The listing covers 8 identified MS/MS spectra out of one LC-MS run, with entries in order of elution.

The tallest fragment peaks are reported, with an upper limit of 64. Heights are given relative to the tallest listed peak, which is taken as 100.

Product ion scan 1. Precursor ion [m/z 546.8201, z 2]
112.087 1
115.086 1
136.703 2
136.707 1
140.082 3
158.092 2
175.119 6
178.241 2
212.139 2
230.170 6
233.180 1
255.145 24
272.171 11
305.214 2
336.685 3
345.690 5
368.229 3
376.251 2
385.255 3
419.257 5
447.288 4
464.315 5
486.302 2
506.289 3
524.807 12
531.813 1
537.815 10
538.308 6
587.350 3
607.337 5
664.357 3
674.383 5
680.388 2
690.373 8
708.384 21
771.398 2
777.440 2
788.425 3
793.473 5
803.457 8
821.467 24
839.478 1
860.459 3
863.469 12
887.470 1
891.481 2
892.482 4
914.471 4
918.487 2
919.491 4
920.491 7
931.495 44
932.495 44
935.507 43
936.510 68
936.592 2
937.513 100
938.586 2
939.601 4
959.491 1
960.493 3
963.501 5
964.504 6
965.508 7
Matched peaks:
  112.087 imm(R-NH3)
  158.092 y1-NH3
  175.119 y1
  255.145 y2-NH3
  272.171 y2
  305.214 tag ion
  368.229 y3-NH3
  385.255 y3
  419.257 b1
  486.302 y4
  506.289 b2
  537.815 prec-H2O++
  538.308 prec-NH3++
  587.350 y5
  607.337 b3
  674.383 y6
  680.388 a4
  690.373 b4-H2O
  708.384 b4
  793.473 a5
  803.457 b5-H2O
  821.467 b5
Proposed peptide: [+304.2071]-NSTTLPR, 0.99

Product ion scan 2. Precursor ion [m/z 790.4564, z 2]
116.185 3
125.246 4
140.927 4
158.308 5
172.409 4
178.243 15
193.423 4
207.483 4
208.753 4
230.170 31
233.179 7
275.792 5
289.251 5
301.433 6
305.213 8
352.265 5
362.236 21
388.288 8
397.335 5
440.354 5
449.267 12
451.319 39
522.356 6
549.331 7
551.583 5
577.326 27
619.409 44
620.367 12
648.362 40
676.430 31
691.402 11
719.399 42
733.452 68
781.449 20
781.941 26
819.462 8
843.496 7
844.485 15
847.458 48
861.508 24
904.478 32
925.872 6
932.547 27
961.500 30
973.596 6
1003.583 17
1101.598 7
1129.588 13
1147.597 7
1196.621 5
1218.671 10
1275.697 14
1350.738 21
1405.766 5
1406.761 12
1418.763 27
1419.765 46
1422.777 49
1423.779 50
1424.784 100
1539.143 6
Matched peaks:
  305.213 tag ion
  362.236 b1
  449.267 b2
  451.319 y1
  522.356 y2
  549.331 a3
  577.326 b3
  619.409 y3
  620.367 a4
  648.362 b4
  676.430 y4
  691.402 a5
  719.399 b5
  733.452 y5
  781.449 prec-H2O++
  781.941 prec-NH3++
  819.462 a6
  844.485 y6-NH3
  847.458 b6
  861.508 y6
  904.478 b7
  932.547 y7
  961.500 b8
  1003.583 y8
  1101.598 a10
  1129.588 b10
  1218.671 y10
Proposed peptide: [+304.2071]-GSQAAQGGPAK[+304.2071], 0.99

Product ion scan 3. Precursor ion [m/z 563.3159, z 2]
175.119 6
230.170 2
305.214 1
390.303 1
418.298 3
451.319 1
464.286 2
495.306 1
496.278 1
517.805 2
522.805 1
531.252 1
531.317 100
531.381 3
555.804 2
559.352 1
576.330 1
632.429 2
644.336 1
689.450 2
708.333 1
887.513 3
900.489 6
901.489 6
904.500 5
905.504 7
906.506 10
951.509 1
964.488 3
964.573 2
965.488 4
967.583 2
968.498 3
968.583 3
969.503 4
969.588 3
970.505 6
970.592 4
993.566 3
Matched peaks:
  175.119 y1
  305.214 tag ion
  390.303 a1
  418.298 b1
  531.252 y5-CH4SO
  531.317 prec-CH4SO++
  531.381 b2
  632.429 b3
  644.336 y6-CH4SO
  689.450 b4
  708.333 y6
  887.513 b6-CH4SO
  951.509 b6
Proposed peptide: [+304.2071]-LITGM[+15.9949]DR, 0.90

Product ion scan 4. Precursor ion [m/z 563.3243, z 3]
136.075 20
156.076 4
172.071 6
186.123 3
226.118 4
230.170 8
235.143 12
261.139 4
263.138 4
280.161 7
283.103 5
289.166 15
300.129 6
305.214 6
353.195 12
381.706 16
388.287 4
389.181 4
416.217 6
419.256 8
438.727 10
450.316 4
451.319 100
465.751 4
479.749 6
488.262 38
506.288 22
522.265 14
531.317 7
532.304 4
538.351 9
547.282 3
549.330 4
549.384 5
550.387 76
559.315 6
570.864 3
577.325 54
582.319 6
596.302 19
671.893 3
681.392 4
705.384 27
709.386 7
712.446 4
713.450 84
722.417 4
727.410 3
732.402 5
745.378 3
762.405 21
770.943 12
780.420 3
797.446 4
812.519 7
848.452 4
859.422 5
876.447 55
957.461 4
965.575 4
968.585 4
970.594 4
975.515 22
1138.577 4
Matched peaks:
  136.075 imm(Y)
  172.071 int GN
  235.143 int VY-CO
  263.138 int VY
  300.129 int QGN
  305.214 tag ion
  419.256 b1
  451.319 y1
  506.288 b2
  549.330 a3
  550.387 y2
  559.315 b3-H2O
  577.325 b3
  705.384 b4
  713.450 y3
  745.378 b5-NH3
  762.405 b5
  812.519 y4
  848.452 a6
  859.422 b6-NH3
  876.447 b6
  975.515 b7
  1138.577 b8
Proposed peptide: [+304.2071]-NSAQGNVYVK[+304.2071], 0.99

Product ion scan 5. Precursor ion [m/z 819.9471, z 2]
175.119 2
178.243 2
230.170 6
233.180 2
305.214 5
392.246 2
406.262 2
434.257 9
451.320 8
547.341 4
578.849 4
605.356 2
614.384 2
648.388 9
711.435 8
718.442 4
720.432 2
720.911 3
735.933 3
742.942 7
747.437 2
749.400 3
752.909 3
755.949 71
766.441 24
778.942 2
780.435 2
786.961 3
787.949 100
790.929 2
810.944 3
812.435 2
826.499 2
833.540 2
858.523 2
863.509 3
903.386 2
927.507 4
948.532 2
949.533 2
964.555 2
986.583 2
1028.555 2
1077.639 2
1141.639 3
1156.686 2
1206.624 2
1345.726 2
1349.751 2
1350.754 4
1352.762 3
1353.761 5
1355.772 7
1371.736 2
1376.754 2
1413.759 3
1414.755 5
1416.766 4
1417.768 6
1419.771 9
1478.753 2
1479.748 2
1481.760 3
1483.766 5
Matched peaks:
  175.119 y1
  305.214 tag ion
  406.262 a1
  434.257 b1
  547.341 b2
  648.388 b3
  787.949 prec-CH4SO++
  810.944 prec-H2O++
  858.523 b5
  927.507 y8-CH4SO
  986.583 b6
  1028.555 y9-CH4SO
  1141.639 y10-CH4SO
Proposed peptide: [+304.2071]-ELTPLQAM[+15.9949]M[+15.9949]LR, 0.90

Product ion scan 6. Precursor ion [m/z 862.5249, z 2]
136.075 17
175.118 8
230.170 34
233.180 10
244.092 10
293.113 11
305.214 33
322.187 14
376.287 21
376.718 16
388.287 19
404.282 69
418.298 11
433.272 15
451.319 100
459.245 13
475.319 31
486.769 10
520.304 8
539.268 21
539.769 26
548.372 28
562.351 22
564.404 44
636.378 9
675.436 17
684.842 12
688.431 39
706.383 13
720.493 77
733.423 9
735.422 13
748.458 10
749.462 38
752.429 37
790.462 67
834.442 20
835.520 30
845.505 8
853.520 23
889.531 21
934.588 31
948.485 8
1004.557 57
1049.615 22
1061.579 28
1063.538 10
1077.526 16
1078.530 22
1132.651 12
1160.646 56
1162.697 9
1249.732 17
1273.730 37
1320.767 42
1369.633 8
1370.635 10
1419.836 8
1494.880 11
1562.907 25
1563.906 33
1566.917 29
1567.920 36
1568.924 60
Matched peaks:
  305.214 tag ion
  376.287 a1
  404.282 b1
  451.319 y1
  475.319 b2
  562.351 b3
  564.404 y2
  675.436 b4
  720.493 y4
  790.462 b5
  835.520 y5
  853.520 prec-H2O++
  889.531 b6
  934.588 y6
  1004.557 b7
  1049.615 y7
  1061.579 b8
  1132.651 a9
  1160.646 b9
  1162.697 y8
  1249.732 y9
  1273.730 b10
  1320.767 y10
Proposed peptide: [+304.2071]-VASLDVDGVIK[+304.2071], 0.99

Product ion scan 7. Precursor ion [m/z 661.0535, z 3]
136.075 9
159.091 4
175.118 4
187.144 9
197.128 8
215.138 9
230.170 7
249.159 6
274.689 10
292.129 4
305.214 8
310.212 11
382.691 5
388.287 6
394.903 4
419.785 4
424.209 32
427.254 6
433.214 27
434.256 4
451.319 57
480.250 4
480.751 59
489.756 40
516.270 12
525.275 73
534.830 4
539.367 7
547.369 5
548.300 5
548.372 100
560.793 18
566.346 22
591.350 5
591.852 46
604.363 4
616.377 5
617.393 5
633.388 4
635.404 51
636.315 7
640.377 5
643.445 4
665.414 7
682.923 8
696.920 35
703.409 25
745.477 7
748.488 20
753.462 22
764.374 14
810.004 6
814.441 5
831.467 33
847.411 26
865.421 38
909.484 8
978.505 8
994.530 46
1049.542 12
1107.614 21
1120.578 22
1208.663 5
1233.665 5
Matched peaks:
  274.689 y2++
  305.214 tag ion
  434.256 b1
  451.319 y1
  548.372 y2
  617.393 y3-H2O
  635.404 y3
  636.315 b3
  748.488 y4
  764.374 b4
  847.411 b5-H2O
  865.421 b5
  978.505 b6
  1049.542 b7
  1120.578 b8
  1233.665 b9
Proposed peptide: [+304.2071]-ESDQTLAALLSPK[+304.2071], 0.99

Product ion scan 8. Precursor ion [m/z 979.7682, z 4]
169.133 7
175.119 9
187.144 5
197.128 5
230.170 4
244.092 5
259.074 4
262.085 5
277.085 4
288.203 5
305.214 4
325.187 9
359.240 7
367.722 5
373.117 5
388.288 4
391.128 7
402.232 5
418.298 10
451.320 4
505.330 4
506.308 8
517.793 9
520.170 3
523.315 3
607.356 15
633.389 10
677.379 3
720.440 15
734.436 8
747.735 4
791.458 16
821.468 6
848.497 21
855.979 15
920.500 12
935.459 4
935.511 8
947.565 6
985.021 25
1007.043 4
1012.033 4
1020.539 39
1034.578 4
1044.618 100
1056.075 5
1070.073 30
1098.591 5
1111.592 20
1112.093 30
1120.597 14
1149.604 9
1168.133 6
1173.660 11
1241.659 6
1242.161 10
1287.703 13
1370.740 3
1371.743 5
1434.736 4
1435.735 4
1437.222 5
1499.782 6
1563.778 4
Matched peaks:
  169.133 int PV-CO
  175.119 y1
  197.128 int PV
  244.092 int NE
  259.074 int EM[+15.9949]-H2O
  262.085 int M[+15.9949]N
  277.085 int EM[+15.9949]
  288.203 y2
  305.214 tag ion
  325.187 int PVQ
  359.240 y3
  373.117 int EM[+15.9949]N-H2O
  391.128 int EM[+15.9949]N
  418.298 b1
  505.330 b2
  506.308 y4
  520.170 int EM[+15.9949]NE
  607.356 y5
  633.389 b3
  677.379 int DK[+304.2071]E
  720.440 y6
  734.436 b4
  791.458 b9++
  821.468 b5
  848.497 y7
  855.979 b10++
  920.500 b11++
  935.511 b6
  947.565 y8
  985.021 b12++
  1012.033 b13-NH3++
  1020.539 b13++
  1034.578 b7
  1044.618 y9
  1070.073 b14++
  1111.592 b15-H2O++
  1112.093 b15-NH3++
  1120.597 b15++
  1149.604 b8
  1168.133 b16-H2O++
  1173.660 y10
  1241.659 b17++
  1242.161 b17++ isotope
  1287.703 y11
  1370.740 y12-CH4SO
  1371.743 y12-CH4SO isotope
  1434.736 y12
  1435.735 y12 isotope
  1499.782 y13-CH4SO
  1563.778 y13
Proposed peptide: [+304.2071]-LSQTSNVDK[+304.2071]EEEAVTIEM[+15.9949]NEPVQLTFALR, 0.99

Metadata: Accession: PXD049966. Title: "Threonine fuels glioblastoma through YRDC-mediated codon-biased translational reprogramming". Sample organism: Homo sapiens. The study asks how threonine and the tRNA t6A-modifying enzyme YRDC support elevated translation in glioblastoma stem cells. Proteomes of patient-derived glioblastoma stem cells grown in control or threonine-altered medium were compared using multiplexed TMTpro labelling. Recorded for this sample: strain: GSC456; material: glioblastoma stem cells; health: glioblastoma; fraction: 04. Digestion was done with trypsin. MS/MS on Orbitrap Fusion Lumos, fragmentation by HCD.